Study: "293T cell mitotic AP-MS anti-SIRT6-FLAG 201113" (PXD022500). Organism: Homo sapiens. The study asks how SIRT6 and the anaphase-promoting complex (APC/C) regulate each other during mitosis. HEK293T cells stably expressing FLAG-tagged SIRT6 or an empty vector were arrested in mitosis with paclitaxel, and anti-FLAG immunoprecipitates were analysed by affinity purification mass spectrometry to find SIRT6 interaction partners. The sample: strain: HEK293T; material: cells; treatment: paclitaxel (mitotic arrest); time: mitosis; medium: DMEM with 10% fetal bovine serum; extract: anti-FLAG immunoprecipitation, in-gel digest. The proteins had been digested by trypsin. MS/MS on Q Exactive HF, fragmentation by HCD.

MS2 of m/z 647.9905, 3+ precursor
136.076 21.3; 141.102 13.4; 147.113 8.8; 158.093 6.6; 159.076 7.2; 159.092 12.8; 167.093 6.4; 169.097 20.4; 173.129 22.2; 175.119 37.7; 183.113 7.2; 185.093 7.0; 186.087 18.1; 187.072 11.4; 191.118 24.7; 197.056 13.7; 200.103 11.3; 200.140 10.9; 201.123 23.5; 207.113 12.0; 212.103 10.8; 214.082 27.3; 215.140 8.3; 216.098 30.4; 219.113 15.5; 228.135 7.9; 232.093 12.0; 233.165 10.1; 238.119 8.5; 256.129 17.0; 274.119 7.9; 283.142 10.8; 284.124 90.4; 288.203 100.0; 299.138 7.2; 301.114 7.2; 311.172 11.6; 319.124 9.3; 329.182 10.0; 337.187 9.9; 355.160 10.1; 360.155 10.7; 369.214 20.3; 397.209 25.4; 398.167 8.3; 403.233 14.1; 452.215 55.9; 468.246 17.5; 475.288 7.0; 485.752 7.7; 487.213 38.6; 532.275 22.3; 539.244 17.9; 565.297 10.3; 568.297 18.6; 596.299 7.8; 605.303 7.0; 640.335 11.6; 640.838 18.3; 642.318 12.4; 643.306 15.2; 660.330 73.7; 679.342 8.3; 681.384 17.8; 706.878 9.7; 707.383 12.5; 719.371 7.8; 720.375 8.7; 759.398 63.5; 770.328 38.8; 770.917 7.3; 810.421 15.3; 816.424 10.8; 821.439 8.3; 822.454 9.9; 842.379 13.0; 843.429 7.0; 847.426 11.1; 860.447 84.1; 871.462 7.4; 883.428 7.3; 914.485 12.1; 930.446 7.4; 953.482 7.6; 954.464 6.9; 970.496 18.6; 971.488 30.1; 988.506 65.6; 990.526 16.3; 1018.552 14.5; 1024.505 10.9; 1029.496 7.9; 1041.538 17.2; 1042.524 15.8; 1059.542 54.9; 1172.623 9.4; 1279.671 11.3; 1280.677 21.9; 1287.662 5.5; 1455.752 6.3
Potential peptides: {"(cam)-SSSPAPADIAQTVQEDLR": "70%", "something else": "30%"}
Assigned peaks: 141.102 internal PA-CO, 158.093 y1-NH3+, 159.076 internal AD-CO, 169.097 internal PA, 173.129 internal TV-CO, 175.119 y1+, 183.113 internal TV-H2O, 185.093 internal SP, 187.072 internal AD, 200.103 internal AQ, 200.140 internal VQ-CO, 201.123 internal TV, 214.082 b2-H2O+, 228.135 internal VQ, 232.093 b2+, 238.119 internal SPA-H2O, 256.129 internal SPA, 284.124 internal PAD, 288.203 y2+, 301.114 b3-H2O+, 311.172 internal QTV-H2O, 319.124 b3+, 329.182 internal QTV, 337.187 internal PAPA, 355.160 internal APAD, 397.209 internal PADI, 398.167 b4-H2O+, 403.233 y3+, 452.215 internal PAPAD, 468.246 internal PADIA, 485.752 y8-H2O++, 487.213 b5+, 532.275 y4+, 565.297 internal PAPADI, 596.299 internal PADIAQ, 642.318 prec-NH3+++, 643.306 y5-NH3+, 660.330 y5+, 719.371 y13-H2O++, 759.398 y6+, 770.328 b8+, 843.429 y7-NH3+, 847.426 y16-NH3++, 860.447 y7+, 883.428 b9+, 954.464 b10+, 970.496 y8-H2O+, 971.488 y8-NH3+, 988.506 y8+, 1041.538 y9-H2O+, 1042.524 y9-NH3+, 1059.542 y9+, 1172.623 y10+, 1287.662 y11+, 1455.752 y13+